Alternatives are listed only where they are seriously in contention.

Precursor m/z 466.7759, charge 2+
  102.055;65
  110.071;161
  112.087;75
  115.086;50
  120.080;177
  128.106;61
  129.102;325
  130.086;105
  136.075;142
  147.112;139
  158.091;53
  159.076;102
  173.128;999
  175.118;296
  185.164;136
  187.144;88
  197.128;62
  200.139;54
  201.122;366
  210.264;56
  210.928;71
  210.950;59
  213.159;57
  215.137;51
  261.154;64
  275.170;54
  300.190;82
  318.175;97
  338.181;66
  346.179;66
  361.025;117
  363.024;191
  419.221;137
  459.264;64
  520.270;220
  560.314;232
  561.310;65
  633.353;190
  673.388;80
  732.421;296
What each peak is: y1-H2O = 129.10, y1-NH3 = 130.09, y1 = 147.11, int. TG = 159.08, a2 = 173.13, int. IV-CO = 185.16, int. LT-CO = 187.14, int. LT-H2O = 197.13, b2 = 201.12, int. IV = 213.16, int. LT = 215.14, y2 = 261.15, b3 = 300.19, y3 = 318.18, y4 = 419.22, y5 = 520.27, y6 = 633.35, y7 = 732.42
Peptide call: SIVLTTGNK
Estimated confidence: 99%
Could also be: none
Error: +3.6 ppm
Intensity explained: 61%
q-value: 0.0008
Neutral mass: 931.537 Da
Residues the ladder does not order: S1-I2

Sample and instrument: Proteins were cut into peptides with trypsin. Measured on Q Exactive HF-X.